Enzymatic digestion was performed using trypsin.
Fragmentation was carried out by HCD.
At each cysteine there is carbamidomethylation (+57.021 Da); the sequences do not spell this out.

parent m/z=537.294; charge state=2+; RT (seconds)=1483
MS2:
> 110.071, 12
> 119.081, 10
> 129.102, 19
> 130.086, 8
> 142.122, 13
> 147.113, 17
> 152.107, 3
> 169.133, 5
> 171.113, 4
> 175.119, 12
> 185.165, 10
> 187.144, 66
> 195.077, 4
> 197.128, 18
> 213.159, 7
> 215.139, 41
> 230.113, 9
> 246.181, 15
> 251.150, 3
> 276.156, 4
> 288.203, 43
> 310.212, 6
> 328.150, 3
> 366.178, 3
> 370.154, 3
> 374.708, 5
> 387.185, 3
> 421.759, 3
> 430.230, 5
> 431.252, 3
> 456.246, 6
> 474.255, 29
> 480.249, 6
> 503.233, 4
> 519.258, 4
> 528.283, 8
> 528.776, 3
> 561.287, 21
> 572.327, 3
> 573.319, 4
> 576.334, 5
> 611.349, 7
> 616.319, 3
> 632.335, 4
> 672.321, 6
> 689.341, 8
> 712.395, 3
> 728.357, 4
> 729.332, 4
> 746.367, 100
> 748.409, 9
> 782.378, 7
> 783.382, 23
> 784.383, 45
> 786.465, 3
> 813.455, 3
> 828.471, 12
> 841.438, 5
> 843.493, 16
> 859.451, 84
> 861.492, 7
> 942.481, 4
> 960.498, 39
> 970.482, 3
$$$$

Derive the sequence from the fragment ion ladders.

Since the precursor at m/z 537.294 has charge 2+, its neutral mass is 1072.573 Da.

Start at 19.018 (water plus a proton) and follow the y series from the C-terminus:
y1 147.113: +128.095 = K
y2 276.156: +129.043 = E
y4 474.255: +198.099 = perhaps P + T (order unknown)
y5 561.287: +87.032 = S
y6 689.341: +128.054 = Q
y7 746.367: +57.026 = G
y8 859.451: +113.084 = L/I
y9 960.498: +101.047 = T
Between the last y ion and the whole peptide (MH+): 113.08 = L/I

Result: LTLGQS<198.099>EK, incomplete where a mass is shown. L = Leu or Ile.

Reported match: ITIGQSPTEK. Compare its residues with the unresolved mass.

PT accounts for the 198.099 gap (calc. 198.100).
Its calculated mass is 1072.576 Da, and the precursor gives 1072.573.

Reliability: 99%
What each peak is:
  129.10 y1-H2O
  130.09 y1-NH3
  147.11 y1
  171.11 int. IG
  187.14 a2
  197.13 b2-H2O
  215.14 b2
  276.16 y2
  310.21 b3-H2O
  328.15 int. PTE
  430.23 y8++
  456.25 y4-H2O
  474.26 y4
  528.78 parent-NH3++
  561.29 y5
  672.32 y6-NH3
  689.34 y6
  728.36 y7-H2O
  746.37 y7
  841.44 y8-H2O
  859.45 y8
  942.48 y9-H2O
  960.50 y9